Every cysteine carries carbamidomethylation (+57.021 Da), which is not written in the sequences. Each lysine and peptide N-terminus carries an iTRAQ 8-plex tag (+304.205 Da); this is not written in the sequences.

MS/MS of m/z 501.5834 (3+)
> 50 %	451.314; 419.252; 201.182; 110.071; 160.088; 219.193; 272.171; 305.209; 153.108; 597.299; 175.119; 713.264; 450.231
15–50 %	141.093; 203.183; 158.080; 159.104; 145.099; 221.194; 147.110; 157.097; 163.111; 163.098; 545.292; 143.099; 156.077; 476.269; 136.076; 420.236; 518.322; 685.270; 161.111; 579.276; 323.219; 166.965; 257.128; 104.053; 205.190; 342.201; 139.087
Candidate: NVDDSAFSSTR
Reliability: secure
Runners-up: none found
Chemical formula: C55[13C]7H99N18[15N]O24; Monoisotopic mass: 1501.7316 Da; Protein match: Putative hemocytin (C7M84_019118, A0A3R7P7D5); Protein's organism: Penaeus vannamei; Order taken from the database: D3-A6, S8-T10
Ions assigned: 175.12 [y1] | 419.25 [b1] | 450.23 [y4] | 518.32 [b2] | 597.30 [y5]

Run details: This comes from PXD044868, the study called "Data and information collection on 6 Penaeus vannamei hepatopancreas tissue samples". Biological source: Penaeus vannamei. Conditions of this sample: material: hepatopancreas; treatment: white spot syndrome virus infection; time: 12 h post infection. enzyme=trypsin. Note that the instrument was Q Exactive HF.